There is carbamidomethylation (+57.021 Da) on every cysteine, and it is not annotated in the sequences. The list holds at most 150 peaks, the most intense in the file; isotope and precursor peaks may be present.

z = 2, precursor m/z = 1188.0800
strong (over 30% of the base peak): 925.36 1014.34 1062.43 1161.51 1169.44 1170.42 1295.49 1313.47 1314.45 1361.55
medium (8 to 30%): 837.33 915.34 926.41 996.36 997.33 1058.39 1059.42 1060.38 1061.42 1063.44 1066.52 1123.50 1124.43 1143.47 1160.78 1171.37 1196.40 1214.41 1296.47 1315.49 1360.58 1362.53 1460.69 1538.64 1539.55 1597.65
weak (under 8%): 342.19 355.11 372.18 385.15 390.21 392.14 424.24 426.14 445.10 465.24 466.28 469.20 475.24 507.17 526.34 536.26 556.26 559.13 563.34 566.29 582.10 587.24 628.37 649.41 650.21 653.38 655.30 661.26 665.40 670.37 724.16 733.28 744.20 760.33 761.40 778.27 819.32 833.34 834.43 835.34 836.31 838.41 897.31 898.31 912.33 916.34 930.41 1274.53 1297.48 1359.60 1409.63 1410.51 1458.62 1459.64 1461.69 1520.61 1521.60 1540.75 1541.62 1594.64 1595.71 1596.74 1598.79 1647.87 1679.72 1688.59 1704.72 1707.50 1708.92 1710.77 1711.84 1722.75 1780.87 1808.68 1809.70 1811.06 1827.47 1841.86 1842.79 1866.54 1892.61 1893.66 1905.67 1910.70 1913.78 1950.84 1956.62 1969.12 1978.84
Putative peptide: ENFCNIHVSLVPQPSSTGEQK[Label:2H(4)], 0.99
Modifications: a SILAC label on K21
Error: -3.0 ppm
Explained intensity: 54%
Bond coverage: 10 of 20
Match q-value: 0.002
Taxon: Homo sapiens
Measured neutral mass: 2374.145 Da
Ions assigned: 653.38 y6, 760.33 b6-H2O, 778.27 b6, 819.32 y8-H2O, 837.33 y8, 838.41 y8 iso1, 897.31 b7-H2O, 915.34 b7, 916.34 b7 iso1, 996.36 b8-H2O, 1014.34 b8, 1062.43 y10, 1063.44 y10 iso1, 1066.52 y19^2, 1123.50 y20^2, 1143.47 y11-H2O, 1161.51 y11, 1196.40 b10-H2O, 1214.41 b10, 1274.53 y12, 1295.49 b11-H2O, 1313.47 b11, 1314.45 b11 iso1, 1361.55 y13, 1362.53 y13 iso1, 1460.69 y14, 1461.69 y14 iso1, 1520.61 b13-H2O, 1538.64 b13, 1539.55 b13 iso1, 1597.65 y15, 1598.79 y15 iso1

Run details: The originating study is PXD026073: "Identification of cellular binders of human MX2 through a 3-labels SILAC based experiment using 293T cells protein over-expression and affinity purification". The sample comes from Homo sapiens. The proteins underwent trypsin digestion. The peptides were measured on LTQ Orbitrap Velos. Fragment masses are of low resolution, good to about 0.5 m/z.